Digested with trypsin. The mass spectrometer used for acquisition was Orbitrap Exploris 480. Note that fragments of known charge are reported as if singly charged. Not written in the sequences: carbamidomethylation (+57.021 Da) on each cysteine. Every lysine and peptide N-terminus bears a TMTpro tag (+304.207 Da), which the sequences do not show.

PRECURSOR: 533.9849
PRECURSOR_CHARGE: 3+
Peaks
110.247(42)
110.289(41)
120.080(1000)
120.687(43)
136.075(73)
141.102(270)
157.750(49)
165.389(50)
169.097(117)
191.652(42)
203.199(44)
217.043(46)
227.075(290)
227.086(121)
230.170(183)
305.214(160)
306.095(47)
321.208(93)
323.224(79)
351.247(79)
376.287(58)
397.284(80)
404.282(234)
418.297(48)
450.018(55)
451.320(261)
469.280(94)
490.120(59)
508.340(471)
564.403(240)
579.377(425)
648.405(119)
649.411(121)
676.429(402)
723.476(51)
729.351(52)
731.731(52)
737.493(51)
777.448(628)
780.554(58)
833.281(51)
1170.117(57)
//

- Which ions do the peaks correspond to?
  120.08: imm(F); 777.45: b4+; 508.34: y2+; 579.38: y3+; 676.43: y4+; 141.10: int. PA-CO; 451.32: y1+; 404.28: b1+; 305.21: tag ion; 648.41: b3+; 169.10: int. PA; 376.29: a1+

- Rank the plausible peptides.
  VMIEFPAGK
Certainty: 0.99

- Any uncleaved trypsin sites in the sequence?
  Missed cleavages: none.

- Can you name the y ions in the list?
  y1, y2, y3 and y4.

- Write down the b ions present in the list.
  b1, b3 and b4.